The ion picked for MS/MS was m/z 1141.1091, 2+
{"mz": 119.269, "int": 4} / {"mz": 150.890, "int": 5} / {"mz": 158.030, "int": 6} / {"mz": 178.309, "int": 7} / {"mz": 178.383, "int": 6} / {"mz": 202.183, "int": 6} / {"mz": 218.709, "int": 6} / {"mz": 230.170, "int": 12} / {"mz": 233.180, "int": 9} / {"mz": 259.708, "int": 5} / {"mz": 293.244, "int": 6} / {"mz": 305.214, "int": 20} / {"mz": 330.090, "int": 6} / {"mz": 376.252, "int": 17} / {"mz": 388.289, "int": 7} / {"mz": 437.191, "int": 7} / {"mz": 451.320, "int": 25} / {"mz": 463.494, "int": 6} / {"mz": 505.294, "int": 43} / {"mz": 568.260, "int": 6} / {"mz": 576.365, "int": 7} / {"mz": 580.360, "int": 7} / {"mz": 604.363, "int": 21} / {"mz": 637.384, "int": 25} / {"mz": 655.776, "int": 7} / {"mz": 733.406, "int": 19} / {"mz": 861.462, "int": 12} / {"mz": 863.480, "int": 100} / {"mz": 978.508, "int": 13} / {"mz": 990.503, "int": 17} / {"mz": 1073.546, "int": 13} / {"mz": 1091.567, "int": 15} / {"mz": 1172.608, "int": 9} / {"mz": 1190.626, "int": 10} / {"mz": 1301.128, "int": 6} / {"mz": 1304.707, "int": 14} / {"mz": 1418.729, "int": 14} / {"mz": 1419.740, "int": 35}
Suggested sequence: [TMTpro]-AEVEQETVLDPEGEK[TMTpro]
ID confidence: 99%
Elemental formula: C86[13C]14H163N19[15N]4O36
Monoisotopic mass: 2280.1982 Da
Mass error: +2.4 ppm
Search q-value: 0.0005
Organism: Mus musculus
Residues whose order the peaks leave open: T7-V8, P11-E12
Identified fragments: cleaved tag 305.214 | b1 376.252 | y1 451.320 | b2 505.294 | a3 576.365 | y2 580.360 | b3 604.363 | y3 637.384 | b4 733.406 | b5 861.462 | y5 863.480 | y6 978.508 | b6 990.503 | b7-H2O 1073.546 | b8-H2O 1172.608 | b8 1190.626 | b10 1418.729

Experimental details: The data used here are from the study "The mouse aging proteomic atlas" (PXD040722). The sample was obtained from Mus musculus. Sample conditions: strain: C57BL/6J; genotype: wild type; mixed in run: ages 6, 15, 24 and 30 months. Enzymatic digestion was performed using trypsin. Instrument: Orbitrap Fusion Lumos.